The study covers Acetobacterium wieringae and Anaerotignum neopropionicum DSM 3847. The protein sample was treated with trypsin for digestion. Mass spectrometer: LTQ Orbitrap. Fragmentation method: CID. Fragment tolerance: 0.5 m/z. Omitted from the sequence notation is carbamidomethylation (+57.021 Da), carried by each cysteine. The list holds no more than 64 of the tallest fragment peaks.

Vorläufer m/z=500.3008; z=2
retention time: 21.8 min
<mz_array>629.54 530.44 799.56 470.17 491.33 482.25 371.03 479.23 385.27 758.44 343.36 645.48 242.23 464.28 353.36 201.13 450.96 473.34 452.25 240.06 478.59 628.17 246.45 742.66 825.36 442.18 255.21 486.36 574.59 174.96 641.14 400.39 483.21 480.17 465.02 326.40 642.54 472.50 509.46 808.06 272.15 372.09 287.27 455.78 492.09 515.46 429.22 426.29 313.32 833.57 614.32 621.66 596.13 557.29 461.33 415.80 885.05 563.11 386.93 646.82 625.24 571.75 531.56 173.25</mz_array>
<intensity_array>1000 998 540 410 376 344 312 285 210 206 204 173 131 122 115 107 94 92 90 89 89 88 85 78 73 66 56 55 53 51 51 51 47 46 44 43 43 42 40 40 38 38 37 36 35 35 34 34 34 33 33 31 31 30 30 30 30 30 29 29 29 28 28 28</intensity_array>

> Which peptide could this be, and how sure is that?
VTGLVGNIAR
Certainty: very strong

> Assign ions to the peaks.
246.45 is y2+ | 473.34 is y4+ | 530.44 is y5+ | 629.54 is y6+ | 742.66 is y7+ | 799.56 is y8+ | 450.96 is y9++ | 201.13 is b2+ | 371.03 is b4+ | 470.17 is b5+ | 240.06 is b3-H2O+ | 353.36 is b4-H2O+ | 452.25 is b5-H2O+ | 509.46 is b6-H2O+ | 173.25 is a2+ | 343.36 is a4+ | 491.33 is p-H2O++ | 372.09 is b4+ M+1 | 531.56 is y5+ M+1

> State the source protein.
Methyl-accepting chemotaxis protein IV (tap_14, A0A1F2PII5, Acetobacterium wieringae), residues 952 to 961 (not unique: other genes encoding it, 6).

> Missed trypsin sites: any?
No site was missed.

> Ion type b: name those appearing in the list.
b2, b4 and b5.

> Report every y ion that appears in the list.
y2, y4, y5, y6, y7, y8 and y9.